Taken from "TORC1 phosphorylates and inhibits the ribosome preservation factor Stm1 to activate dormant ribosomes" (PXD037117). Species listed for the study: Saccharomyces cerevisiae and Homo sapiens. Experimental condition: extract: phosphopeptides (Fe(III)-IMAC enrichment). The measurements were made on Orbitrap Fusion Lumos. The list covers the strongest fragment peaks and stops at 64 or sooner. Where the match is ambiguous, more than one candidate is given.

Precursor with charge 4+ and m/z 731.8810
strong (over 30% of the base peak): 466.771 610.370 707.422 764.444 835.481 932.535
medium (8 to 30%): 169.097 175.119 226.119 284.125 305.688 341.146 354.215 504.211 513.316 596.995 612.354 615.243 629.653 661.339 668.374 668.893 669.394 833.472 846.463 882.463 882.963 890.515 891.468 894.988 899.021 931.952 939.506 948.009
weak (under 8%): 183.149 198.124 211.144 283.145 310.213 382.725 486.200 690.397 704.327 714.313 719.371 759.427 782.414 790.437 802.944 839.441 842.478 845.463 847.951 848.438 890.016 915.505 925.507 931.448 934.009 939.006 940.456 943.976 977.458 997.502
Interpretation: KS[Phospho]KS[Phospho]PPKVPIVIQDDSLPAGPPPQIR
Confidence in the match: almost certain, 99%
Modifications: phosphorylation on S2 and phosphorylation on S4 | Precursor neutral mass: 2923.495 Da | Order not fixed by the main ion series: K1-V11, I12-S16, P23-I25
Explained peaks: 932.54 y9; 764.44 y7; 707.42 y6; 466.77 y9++; 610.37 y5; 835.48 y8; 354.22 y6++; 948.01 b17-H3PO4++; 226.12 PQ internal; 169.10 PA internal; 891.47 b16-H3PO4++; 513.32 y4; 612.35 b11-H3PO4++; 669.39 b12-H3PO4++ isotope; 305.69 y5++; 668.89 b12-H3PO4++; 931.95 b16-H2O++ isotope; 175.12 y1; 661.34 b11++; 310.21 VPI internal; 382.73 y7++; 847.95 b15-H3PO4++; 940.46 b16++; 198.12 b2-H3PO4; 931.45 b16-H2O++; 211.14 PI internal; 690.40 y6-NH3; 183.15 PI-CO internal; 790.44 b14-H3PO4++; 915.51 y9-NH3